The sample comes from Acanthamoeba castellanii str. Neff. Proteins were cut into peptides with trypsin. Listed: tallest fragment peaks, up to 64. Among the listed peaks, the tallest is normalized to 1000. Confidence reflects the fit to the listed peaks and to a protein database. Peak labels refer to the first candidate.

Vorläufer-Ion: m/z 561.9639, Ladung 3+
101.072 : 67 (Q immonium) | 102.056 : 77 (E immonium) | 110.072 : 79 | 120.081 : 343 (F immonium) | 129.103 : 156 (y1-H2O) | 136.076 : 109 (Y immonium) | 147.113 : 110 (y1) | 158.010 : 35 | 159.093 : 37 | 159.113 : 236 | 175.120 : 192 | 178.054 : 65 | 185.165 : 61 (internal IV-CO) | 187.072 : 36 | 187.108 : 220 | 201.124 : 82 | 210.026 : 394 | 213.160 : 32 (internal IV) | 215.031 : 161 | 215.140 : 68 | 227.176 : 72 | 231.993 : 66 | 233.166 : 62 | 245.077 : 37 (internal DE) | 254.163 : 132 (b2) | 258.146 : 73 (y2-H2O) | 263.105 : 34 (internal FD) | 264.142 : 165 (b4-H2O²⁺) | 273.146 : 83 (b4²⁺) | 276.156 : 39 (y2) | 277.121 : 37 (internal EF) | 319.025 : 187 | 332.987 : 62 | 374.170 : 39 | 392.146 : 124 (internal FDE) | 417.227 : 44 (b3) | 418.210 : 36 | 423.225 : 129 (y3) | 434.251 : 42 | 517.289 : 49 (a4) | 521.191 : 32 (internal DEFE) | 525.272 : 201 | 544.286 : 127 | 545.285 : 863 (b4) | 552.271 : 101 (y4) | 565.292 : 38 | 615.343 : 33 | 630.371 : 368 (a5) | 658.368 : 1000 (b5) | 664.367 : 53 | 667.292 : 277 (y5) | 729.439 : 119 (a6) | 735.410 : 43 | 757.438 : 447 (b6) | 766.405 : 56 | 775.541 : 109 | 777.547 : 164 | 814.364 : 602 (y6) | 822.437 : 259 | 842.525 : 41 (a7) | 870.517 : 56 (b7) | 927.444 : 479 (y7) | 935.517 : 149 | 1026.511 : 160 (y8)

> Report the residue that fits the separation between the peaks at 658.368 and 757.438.
Subtraction gives 99.070, which matches the residue mass of valine (V) (99.068).

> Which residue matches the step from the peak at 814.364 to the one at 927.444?
The step is 113.080; leucine or isoleucine (L/I) has residue mass 113.084 and matches it.

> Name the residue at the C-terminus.
K, that is, lysine.

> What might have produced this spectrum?
RPYQIVLFDEFEK
Conf.: 0.99
Close rivals: n/a
Apparently also in the isolation window: SVLSAAVEAFK, charge 2, m/z 561.31; its peaks: b2 187.108; y6 664.367; y7 735.410; y8 822.437; y9 935.517